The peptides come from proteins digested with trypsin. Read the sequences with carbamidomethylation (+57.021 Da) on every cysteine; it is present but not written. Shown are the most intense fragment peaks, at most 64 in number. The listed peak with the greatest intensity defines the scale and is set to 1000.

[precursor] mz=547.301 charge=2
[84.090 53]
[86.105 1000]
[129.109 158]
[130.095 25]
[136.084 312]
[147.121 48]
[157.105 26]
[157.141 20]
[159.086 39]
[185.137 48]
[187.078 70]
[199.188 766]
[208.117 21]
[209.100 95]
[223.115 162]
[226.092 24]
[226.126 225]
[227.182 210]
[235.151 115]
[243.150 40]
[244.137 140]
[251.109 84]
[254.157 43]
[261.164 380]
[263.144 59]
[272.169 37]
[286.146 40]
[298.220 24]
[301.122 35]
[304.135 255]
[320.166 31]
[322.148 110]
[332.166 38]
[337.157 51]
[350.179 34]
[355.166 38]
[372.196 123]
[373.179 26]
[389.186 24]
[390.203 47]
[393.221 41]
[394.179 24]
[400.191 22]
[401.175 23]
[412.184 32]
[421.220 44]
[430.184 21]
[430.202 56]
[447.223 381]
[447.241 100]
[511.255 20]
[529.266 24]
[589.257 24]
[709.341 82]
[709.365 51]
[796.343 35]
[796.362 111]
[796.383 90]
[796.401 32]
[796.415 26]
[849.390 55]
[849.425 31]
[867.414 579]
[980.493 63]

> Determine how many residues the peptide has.
10 residues long.

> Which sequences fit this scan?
{"IIASYVGENK": "99%"}

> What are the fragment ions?
ion	m/z
y3-17	373.179
y3	390.203
y4	447.223
y5-17	529.266
y6	709.341
y7	796.383
y8-18	849.425
y8	867.414
y9	980.493

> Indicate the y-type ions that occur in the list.
y3, y4, y6, y7, y8 and y9.

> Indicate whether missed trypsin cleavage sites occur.
None present.

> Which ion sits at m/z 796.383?
m/z 796.383 is identified as y7, representing the last 7 residues (SYVGENK), charge 1+.

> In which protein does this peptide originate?
Succinyl-CoA:3-ketoacid coenzyme A transferase subunit A (scoA, P56006, Helicobacter pylori), residues 73 to 82.